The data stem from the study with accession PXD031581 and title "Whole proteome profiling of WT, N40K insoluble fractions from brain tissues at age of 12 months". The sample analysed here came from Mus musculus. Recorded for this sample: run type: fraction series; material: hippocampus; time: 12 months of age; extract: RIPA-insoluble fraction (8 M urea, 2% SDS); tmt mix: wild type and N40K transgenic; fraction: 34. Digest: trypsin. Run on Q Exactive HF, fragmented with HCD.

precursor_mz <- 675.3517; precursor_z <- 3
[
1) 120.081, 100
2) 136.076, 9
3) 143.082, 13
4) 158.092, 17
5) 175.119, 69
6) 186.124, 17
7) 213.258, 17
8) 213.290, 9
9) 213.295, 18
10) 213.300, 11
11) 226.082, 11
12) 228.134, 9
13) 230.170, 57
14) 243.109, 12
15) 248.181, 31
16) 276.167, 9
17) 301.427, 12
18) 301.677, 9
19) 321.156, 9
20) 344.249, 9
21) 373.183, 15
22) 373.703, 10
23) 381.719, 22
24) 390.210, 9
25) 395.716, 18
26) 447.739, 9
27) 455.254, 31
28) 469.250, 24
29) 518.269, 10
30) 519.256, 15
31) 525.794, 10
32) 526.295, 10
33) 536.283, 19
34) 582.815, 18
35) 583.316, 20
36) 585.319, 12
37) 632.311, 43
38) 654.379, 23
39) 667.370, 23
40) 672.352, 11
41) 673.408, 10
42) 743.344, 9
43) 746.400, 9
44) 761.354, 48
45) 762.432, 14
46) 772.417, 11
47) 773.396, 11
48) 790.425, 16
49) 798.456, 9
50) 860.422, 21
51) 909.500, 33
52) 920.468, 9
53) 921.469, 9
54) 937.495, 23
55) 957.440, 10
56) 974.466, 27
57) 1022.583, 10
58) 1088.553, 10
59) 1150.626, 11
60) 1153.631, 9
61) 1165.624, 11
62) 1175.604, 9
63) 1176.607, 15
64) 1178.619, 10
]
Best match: [+229.1629]-RSESTFLNVENQNTR
Match confidence: 99%
Modifications: a TMT 6/10/11-plex tag on the N-terminus | Precursor mass error: +2.3 ppm | Species: Mus musculus
Explained peaks:
ion	m/z
y1	175.119
y2	276.167
y3	390.210
y4	518.269
y5	632.311
y6	761.354
y7	860.422
y8	974.466
b3 2+	301.677
b5	790.425
b5 2+	395.716
b6	937.495
b6 2+	469.250
b7 2+	525.794
b8 2+	582.815
y1-NH3	158.092
y3-NH3	373.183
y6-H2O	743.344
y8-NH3	957.440
b3-NH3	585.319
b4-NH3	672.352
b5-H2O	772.417
b5-NH3	773.396
b6-NH3	920.468
a5	762.432
a6	909.500
LN internal	228.134
NQ internal	243.109
F immonium	120.081
cleaved tag	230.170
b7 2+ 13C	526.295
b8 2+ 13C	583.316
b6-NH3 13C	921.469